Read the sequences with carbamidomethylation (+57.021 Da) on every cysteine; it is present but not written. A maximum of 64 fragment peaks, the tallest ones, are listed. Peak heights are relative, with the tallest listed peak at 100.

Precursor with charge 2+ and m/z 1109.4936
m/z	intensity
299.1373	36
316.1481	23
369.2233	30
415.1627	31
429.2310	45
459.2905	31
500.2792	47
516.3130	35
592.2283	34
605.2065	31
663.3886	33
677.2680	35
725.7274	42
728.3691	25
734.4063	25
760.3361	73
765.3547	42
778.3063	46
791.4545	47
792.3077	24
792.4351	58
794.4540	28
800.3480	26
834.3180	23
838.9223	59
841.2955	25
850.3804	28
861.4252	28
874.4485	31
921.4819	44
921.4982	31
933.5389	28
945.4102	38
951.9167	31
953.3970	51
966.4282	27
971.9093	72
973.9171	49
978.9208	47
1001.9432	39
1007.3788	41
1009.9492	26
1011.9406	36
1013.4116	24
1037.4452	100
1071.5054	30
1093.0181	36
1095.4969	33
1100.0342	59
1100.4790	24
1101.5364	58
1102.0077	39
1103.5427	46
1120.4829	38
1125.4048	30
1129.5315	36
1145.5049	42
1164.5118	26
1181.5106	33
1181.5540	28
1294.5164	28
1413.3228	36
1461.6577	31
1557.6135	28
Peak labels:
y4 459.2905
y5 +G 516.3130
y6 +F 663.3886
y7 +A 734.4063
y8 +G 791.4545
y11 +TCE 1181.5540
b4 429.2310
b7 +SED 760.3361
b9 +YN 1037.4452
b10-H2O 1120.4829
prec-H2O(2+) 1100.4790
Interpretation: SLLDSEDYNTCEGAFGALQK
Confidence in the match: 85%
Alternatives: none in contention
Modifications: only the fixed ones; Mass error: -7.6 ppm; Bond coverage: 8 of 19; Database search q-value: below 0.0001; Taxon: Homo sapiens; Measured neutral mass: 2216.973 Da; Peptide ends: one end was not made by the enzyme

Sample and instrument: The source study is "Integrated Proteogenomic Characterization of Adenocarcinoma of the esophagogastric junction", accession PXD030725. The sample analysed here came from Homo sapiens. Sample conditions: material: esophagogastric junction tissue. The digesting enzyme was trypsin. Spectra from autoflex.